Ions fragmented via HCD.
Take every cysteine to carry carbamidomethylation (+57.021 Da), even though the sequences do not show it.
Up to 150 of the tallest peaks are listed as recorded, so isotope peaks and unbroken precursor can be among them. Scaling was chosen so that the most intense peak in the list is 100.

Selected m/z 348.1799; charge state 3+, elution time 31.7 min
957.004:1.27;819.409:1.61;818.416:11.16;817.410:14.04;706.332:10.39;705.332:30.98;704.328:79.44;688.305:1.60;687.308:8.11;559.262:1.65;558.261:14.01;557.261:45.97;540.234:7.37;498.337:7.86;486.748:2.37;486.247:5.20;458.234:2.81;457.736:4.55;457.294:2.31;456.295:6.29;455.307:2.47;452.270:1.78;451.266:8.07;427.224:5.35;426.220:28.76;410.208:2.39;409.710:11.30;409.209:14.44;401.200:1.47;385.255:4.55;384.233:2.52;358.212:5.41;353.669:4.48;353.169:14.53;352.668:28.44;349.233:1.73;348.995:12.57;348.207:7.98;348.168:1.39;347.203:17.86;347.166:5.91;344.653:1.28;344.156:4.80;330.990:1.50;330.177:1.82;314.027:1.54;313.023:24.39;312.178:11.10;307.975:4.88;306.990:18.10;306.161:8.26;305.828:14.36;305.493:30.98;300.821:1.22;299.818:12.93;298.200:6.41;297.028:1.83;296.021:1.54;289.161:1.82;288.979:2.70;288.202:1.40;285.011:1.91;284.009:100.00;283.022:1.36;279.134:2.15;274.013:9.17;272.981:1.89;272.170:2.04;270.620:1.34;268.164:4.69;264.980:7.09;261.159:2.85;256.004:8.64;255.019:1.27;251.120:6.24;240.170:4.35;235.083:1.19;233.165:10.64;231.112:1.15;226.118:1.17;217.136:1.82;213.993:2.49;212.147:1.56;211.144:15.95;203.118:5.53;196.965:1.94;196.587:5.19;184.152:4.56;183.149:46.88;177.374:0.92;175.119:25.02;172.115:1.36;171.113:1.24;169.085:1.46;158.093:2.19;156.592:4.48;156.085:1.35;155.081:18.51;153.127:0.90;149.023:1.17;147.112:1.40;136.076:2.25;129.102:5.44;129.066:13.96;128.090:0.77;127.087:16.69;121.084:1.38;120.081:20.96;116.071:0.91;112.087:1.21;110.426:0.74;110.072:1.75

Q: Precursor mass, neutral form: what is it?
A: First m/z − 1.00728, then × 3: 1041.518 Da.

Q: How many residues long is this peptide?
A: 9 residues long.

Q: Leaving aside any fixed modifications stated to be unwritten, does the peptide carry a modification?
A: No modification to report.

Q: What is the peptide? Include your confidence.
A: AGPIFMNHR (0.99)

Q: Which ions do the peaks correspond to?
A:
110.072  imm. H
112.087  imm. R-NH3
120.081  imm. F
121.084  imm. F+i
127.087  internal GP-CO
128.090  internal GP-CO+i
129.066  b2
155.081  internal GP
156.085  internal GP+i
156.592  y2²⁺
158.093  y1-NH3
175.119  y1
183.149  internal PI-CO
184.152  internal PI-CO+i
211.144  internal PI
212.147  internal PI+i
226.118  b3
233.165  internal IF-CO
261.159  internal IF
268.164  internal GPI
270.620  y4-NH3²⁺
279.134  y4²⁺
305.493  y7³⁺
305.828  y7³⁺+i
306.161  y7³⁺+2i
312.178  y2
344.156  y5-NH3²⁺
344.653  y5-NH3²⁺+i
352.668  y5²⁺
353.169  y5²⁺+i
353.669  y5²⁺+2i
358.212  internal PIF
409.209  y6²⁺
409.710  y6²⁺+i
410.208  y6²⁺+2i
426.220  y3
427.224  y3+i
457.736  y7²⁺
458.234  y7²⁺+i
486.247  y8²⁺
486.748  y8²⁺+i
540.234  y4-NH3
557.261  y4
558.261  y4+i
559.262  y4+2i
687.308  y5-NH3
688.305  y5-NH3+i
704.328  y5
705.332  y5+i
706.332  y5+2i
817.410  y6
818.416  y6+i